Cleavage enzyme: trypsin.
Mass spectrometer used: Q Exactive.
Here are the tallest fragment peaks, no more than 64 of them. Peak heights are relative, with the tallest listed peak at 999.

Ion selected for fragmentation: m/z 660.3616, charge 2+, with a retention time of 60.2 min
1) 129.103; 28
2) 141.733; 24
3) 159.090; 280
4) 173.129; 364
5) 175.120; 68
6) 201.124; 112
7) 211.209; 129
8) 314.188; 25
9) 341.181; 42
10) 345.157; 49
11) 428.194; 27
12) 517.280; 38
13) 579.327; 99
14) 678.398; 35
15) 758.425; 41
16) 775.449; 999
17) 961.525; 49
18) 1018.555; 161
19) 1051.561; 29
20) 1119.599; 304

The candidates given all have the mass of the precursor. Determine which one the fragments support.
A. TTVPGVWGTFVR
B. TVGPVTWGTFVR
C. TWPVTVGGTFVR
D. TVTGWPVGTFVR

Answer D: TVTGWPVGTFVR. Totals of matched b and y ions: 3 for A, 4 for B, 2 for C and 8 for D.

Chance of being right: 99%
Peak labels: 775.449 -> y7 | 173.129 -> a2 | 1119.599 -> y10 | 159.090 -> immonium W | 1018.555 -> y9 | 201.124 -> b2 | 579.327 -> y5 | 175.120 -> y1 | 961.525 -> y8 | 345.157 -> internal-TGW | 341.181 -> b4-H2O | 758.425 -> y7-NH3 | 678.398 -> y6